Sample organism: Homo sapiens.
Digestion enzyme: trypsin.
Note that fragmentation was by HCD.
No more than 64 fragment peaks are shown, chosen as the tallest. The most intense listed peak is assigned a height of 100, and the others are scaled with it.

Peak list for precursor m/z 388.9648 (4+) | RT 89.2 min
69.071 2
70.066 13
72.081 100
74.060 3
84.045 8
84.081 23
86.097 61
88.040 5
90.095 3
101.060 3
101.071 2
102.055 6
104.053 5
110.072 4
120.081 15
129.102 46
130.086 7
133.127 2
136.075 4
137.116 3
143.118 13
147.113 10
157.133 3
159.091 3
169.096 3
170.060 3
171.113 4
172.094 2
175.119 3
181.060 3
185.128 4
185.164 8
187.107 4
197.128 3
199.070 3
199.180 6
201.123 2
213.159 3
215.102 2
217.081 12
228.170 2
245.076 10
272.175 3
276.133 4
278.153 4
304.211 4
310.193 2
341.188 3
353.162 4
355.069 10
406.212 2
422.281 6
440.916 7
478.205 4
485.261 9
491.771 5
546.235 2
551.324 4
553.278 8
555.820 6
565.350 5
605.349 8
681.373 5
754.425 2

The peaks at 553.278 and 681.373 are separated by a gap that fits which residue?
The distance between the peaks is 128.095, which fits the residue mass of lysine (K), 128.095.

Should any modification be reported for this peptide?
No, nothing to report.

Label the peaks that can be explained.
72.081 is immonium V, 74.060 is y1++, 84.045 is immonium E-H2O, 84.081 is immonium K-NH3, 86.097 is immonium L/I, 88.040 is immonium D, 101.071 is immonium Q, 102.055 is immonium E, 104.053 is immonium M, 120.081 is immonium F, 129.102 is y1-H2O, 130.086 is y1-NH3, 147.113 is y1, 187.107 is a2, 215.102 is b2, 217.081 is int(DE-CO), 228.170 is int(VK), 245.076 is int(DE), 276.133 is int(FQ), 278.153 is y2, 341.188 is y5++, 406.212 is y3, 485.261 is y12+++, 491.771 is y8++, 553.278 is y4, 555.820 is y9++, 605.349 is y10++, 681.373 is y5

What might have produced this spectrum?
VDEVKSTIKFQMK
Confidence: 99%

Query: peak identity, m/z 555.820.
The identity of the m/z 555.820 peak is y9++: the last 9 residues (KSTIKFQMK), charge 2+.

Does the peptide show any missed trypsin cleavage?
Cleavage was missed after K5 and K9, for a total of 2.